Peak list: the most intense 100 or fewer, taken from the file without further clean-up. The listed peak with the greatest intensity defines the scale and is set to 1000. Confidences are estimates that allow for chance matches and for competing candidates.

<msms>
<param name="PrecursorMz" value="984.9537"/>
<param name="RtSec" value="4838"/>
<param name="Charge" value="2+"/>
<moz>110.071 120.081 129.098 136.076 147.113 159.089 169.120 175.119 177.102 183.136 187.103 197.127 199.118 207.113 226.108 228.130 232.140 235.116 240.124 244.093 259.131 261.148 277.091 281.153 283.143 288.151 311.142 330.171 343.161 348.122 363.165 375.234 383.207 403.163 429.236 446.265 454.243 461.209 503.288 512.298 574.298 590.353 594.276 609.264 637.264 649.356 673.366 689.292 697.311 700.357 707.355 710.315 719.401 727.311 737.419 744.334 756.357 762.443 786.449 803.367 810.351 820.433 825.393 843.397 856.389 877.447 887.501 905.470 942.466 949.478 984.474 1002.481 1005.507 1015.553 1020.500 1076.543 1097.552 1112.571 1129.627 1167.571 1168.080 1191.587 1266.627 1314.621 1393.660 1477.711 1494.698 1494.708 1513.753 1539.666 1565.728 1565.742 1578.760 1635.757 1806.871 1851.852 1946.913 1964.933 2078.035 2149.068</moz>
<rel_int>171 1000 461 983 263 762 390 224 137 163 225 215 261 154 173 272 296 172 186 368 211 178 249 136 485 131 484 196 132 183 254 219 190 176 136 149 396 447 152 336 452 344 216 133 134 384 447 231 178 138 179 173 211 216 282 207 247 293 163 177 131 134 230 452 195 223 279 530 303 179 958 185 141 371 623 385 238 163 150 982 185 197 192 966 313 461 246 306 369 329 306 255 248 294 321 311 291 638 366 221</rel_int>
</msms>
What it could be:
- ADGFTYFFDWESGSLVK (confidence 0.99)
Theoretical neutral mass: 1967.8941 Da | Error: -0.7 ppm | Precursor neutral mass: 1967.893 Da | Residues whose order the peaks leave open: A1-G3, S12-V16
Peak identities:
mz,ion
120.081,F immonium
136.076,Y immonium
147.113,y1
159.089,W immonium
244.093,b3
403.163,WES internal
590.353,y6
637.264,b6-H2O
719.401,y7
905.470,y8
1002.481,y9-H2O
1020.500,y9
1167.571,y10
1314.621,y11
1477.711,y12
1578.760,y13
Probable second peptide in the scan: VFM(ox)EQPHYTENFIQAIM(ox)EAIPEGSQGATLVIGGDGR (4+), giving y1 175.119, y2 232.140, y5 461.209, y6 574.298, y7 673.366, y8 786.449, y9 887.501, y11 1015.553, b12 1539.666, b15 1851.852, b16 1964.933

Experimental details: Proteolytic enzyme: trypsin.